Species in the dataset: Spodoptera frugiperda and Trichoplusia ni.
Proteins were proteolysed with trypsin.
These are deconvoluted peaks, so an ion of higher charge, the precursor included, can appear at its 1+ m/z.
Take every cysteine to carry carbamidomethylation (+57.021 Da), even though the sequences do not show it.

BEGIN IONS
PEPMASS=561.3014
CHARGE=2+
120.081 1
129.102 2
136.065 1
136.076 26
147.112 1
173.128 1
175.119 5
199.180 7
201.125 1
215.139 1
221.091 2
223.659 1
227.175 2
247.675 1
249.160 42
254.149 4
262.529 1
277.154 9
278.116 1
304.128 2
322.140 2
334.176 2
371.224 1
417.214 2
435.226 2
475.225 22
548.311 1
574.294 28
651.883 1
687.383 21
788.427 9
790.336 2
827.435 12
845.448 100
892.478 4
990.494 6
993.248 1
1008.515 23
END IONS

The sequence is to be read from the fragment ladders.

The precursor appears at m/z 561.3014 with charge 2+; its neutral mass is 1120.588 Da.

y series, C-terminal end first, starting from the mass of water plus a proton (19.018):
y1 175.119: +156.101 = R
y? 475.225: +300.106 = a gap that could be H + Y, or N + W
y? 574.294: +99.069 = V
y? 687.383: +113.089 = L/I
y? 788.427: +101.044 = T
y? 845.448: +57.021 = G
y? 1008.515: +163.067 = Y
Spacing between the final y ion and MH+: 113.08 = L/I

b fragments, read from the N-terminus, starting with one proton (1.007):
b2 277.154: +276.147 = a gap that could be L/I + Y
b3 334.176: +57.022 = G
b4 435.226: +101.050 = T
b5 548.311: +113.085 = L/I

What the steps support is LYGTLV{300.106}R; they leave the rest open. Read L as L or I.

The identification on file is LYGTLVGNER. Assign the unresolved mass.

GNE weighs 300.107, for the gap of 300.106.
Total: 1120.588 Da calculated, 1120.588 Da from the precursor.

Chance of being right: 0.99
Annotated peaks:
175.119: y1+
475.225: y4+
574.294: y5+
687.383: y6+
788.427: y7+
845.448: y8+
1008.515: y9+
277.154: b2+
334.176: b3+
435.226: b4+
548.311: b5+
827.435: y8-H2O+
990.494: y9-H2O+
417.214: b4-H2O+
249.160: a2+
215.139: int. TL
221.091: int. YG
304.128: int. YGT-H2O
322.140: int. YGT
136.076: immonium Y